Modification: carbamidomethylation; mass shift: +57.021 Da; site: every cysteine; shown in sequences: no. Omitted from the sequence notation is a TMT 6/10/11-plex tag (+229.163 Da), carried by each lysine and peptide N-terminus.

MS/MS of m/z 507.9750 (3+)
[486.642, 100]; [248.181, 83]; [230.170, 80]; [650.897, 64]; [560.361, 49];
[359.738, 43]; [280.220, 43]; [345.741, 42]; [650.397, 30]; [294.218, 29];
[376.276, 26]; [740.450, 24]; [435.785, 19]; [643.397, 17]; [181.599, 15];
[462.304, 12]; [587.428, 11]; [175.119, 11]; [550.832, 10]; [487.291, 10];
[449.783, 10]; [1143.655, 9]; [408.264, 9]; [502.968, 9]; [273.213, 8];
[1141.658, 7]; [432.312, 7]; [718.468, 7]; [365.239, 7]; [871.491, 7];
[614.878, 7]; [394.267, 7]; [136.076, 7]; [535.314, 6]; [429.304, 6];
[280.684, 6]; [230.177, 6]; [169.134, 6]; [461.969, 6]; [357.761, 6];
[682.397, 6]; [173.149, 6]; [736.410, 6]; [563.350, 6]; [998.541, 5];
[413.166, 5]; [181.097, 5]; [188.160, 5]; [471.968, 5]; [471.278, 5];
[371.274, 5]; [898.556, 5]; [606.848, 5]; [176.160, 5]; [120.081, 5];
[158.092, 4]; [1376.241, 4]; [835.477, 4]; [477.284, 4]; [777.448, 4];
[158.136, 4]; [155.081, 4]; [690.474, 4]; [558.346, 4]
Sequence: KMPM[+15.9949]PSK - 0.75
Neutral mass: 1520.903 Da
Assigned peaks: p-CH4SO³⁺ = 486.642; tag ion = 230.170; y3 = 560.361; b2²⁺ = 359.738; b1²⁺ = 294.218; y1 = 376.276; y5-CH4SO = 740.450; y4-CH4SO = 643.397; b1 = 587.428; b3²⁺ = 408.264; b2 = 718.468; y6-CH4SO = 871.491; y3²⁺ = 280.684; b4-CH4SO = 898.556; a2 = 690.474

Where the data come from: The sample analysed here came from Rattus norvegicus. Experimental condition: material: whole brain. The proteins underwent trypsin digestion. Recorded with HCD fragmentation (instrument: Orbitrap Fusion).